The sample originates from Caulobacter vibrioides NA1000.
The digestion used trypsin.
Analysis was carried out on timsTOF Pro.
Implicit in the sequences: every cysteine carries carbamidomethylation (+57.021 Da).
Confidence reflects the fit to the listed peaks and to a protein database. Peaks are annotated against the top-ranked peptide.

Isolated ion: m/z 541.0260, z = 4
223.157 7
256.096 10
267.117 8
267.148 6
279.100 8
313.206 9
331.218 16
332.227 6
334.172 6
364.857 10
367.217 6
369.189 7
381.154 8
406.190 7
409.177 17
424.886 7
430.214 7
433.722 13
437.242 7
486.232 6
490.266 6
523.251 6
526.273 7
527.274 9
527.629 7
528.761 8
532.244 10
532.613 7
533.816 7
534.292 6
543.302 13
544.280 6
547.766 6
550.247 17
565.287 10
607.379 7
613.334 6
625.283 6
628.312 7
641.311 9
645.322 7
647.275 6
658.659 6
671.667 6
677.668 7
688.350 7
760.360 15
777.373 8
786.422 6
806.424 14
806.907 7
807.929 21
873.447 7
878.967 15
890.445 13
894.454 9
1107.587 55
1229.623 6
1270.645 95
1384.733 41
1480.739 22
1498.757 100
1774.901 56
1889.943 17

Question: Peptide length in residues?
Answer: The peptide has 17 residues.

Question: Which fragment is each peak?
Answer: y(2) +RR 331.218 | y(4) +PD 543.302 | y(6)^2 +HW 433.722 | y(7)^2 +L 490.266 | y(8) +Q 1107.587 | y(9) +Y 1270.645 | y(11) +DL 1498.757 | y(12)^2 +L 806.424 | y(13) +Y 1774.901 | y(14) +D 1889.943 | b(5) 550.247 | y(4)-NH3 526.273 | y(11)-H2O 1480.739 | y(13)-H2O^2 878.967 | b(5)-H2O 532.244 | b(6)-H2O 645.322 | b(7)-H2O 760.360 | b(8)-H2O 873.447 | int(DY) 279.100 | int(PDR) 369.189 | int(QLHW) 565.287

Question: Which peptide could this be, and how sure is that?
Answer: LGTDYLDLYQLHWPDRR, near certain

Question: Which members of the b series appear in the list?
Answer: b5.